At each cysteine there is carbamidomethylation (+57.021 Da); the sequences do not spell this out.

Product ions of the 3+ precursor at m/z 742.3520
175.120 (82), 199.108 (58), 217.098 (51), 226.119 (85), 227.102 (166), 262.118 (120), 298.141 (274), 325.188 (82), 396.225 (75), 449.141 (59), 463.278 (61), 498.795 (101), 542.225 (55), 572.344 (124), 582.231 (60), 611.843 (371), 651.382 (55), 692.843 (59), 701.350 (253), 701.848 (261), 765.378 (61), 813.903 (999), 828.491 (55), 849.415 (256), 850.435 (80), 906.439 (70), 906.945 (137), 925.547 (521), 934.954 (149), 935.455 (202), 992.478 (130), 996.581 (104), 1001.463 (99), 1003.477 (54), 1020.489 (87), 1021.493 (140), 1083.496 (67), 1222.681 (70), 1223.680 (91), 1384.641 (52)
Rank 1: ANGNGNAPQPFRPQQSEQER
P(correct): 0.90
Chemical formula: C91H141N33O33 | Monoisotopic mass: 2224.0370 Da | Matched intensity: 48% | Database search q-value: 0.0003 | Measured neutral mass: 2224.034 Da | Order not fixed by the main ion series: A1-N2, G3-N4, P10-R12, P13-E19
Ions assigned: 175.12: y1, 1001.46: y8, 701.35: y11++, 765.38: y12++, 813.90: y13++, 849.42: y14++, 906.44: y15++, 934.95: y16++, 1020.49: y18++, 1384.64: y11-NH3, 692.84: y11-NH3++, 582.23: b7-NH3, 701.85: y11++ M+1, 906.95: y15++ M+1, 935.46: y16++ M+1

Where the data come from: The digest was prepared with trypsin. The method of fragmentation was HCD.